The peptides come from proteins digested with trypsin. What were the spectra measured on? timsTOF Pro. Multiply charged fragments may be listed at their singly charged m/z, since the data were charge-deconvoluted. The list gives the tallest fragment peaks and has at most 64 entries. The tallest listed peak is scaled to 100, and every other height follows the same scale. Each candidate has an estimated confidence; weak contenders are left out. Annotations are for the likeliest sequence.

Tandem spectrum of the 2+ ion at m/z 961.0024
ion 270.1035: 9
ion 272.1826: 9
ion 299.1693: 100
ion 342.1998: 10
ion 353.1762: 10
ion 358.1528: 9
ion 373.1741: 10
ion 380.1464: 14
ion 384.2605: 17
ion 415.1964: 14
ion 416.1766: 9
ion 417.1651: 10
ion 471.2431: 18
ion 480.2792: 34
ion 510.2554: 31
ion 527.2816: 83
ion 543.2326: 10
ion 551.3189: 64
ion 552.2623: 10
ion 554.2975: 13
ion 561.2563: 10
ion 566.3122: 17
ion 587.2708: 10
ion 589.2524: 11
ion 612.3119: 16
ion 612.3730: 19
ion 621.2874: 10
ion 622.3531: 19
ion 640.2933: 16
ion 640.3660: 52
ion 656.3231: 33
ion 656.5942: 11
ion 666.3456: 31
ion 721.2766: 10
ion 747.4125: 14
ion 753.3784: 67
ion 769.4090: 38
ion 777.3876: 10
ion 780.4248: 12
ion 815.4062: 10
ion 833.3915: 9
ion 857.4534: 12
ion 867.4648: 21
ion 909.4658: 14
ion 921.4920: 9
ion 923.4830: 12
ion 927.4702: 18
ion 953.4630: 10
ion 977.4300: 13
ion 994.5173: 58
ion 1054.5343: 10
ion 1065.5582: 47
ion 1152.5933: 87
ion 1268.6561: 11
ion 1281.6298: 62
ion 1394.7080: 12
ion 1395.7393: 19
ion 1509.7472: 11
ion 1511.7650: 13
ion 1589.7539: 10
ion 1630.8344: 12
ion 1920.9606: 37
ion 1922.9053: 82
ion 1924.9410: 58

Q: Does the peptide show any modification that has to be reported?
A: Nope.

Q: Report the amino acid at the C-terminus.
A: K (lysine).

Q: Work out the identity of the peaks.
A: 480.2792 y(4); 551.3189 y(5); 666.3456 y(6); 753.3784 y(7); 994.5173 y(9); 1065.5582 y(10); 1152.5933 y(11); 1281.6298 y(12); 1394.7080 y(13); 1509.7472 y(14); 299.1693 b(3); 527.2816 b(5); 640.3660 b(6); 769.4090 b(7); 927.4702 b(9); 923.4830 y(17)-H2O++; 510.2554 b(5)-NH3; 622.3531 b(6)-H2O; 909.4658 b(9)-H2O; 612.3730 a(6); 342.1998 internal-IID; 416.1766 internal-ESAQ; 471.2431 internal-IDIE

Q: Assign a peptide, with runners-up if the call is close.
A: GQIIDIESAQISDAGIYK
Chance of being right: 99%

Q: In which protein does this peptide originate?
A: Hemicentin-1 (HMCN1, Q96RW7), residues 1973 to 1990.

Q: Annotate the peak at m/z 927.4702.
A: The signal at m/z 927.4702 is annotated b(9): the first 9 residues (GQIIDIESA), charge 1+.